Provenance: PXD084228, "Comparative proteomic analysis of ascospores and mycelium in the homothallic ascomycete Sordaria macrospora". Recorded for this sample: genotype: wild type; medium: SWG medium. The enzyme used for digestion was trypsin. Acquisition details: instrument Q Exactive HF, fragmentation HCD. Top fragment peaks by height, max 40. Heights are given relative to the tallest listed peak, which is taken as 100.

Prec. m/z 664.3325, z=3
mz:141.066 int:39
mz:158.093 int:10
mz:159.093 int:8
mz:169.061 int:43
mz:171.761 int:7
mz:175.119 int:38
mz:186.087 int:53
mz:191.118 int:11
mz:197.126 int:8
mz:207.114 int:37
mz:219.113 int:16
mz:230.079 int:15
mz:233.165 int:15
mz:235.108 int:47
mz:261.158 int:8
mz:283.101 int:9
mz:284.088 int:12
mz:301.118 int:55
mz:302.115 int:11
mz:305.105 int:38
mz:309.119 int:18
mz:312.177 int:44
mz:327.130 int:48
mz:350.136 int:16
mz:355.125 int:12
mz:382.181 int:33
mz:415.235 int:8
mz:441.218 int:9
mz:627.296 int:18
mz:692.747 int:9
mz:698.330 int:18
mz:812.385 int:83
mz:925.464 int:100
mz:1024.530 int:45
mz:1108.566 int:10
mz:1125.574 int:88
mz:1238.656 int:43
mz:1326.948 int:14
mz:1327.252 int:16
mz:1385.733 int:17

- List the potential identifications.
  ANDAYAFLTVLNAWEHR, probability 99%

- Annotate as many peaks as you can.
  158.093 → a2
159.093 → immonium W
169.061 → b2-NH3
175.119 → y1
186.087 → b2
191.118 → int AF-CO
207.114 → int AY-CO
219.113 → int AF
230.079 → int ND
233.165 → int FL-CO
235.108 → int AY
261.158 → int FL
283.101 → b3-H2O
284.088 → b3-NH3
301.118 → b3
312.177 → y2
350.136 → int DAY
355.125 → b4-NH3
441.218 → y3
627.296 → y4
698.330 → y5
812.385 → y6
925.464 → y7
1024.530 → y8
1108.566 → y9-NH3
1125.574 → y9
1238.656 → y10
1385.733 → y11

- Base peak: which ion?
  Peak at m/z 925.464, assigned y7: the last 7 residues (LNAWEHR), charge 1+.

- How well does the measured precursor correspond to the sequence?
  theoretical_mz=664.3305; error=+3.0 ppm.

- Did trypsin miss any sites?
  Zero.

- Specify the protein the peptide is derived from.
  Protein BCP1 (SMACR_04793, A0A8S9A6D5), residues 75 to 91.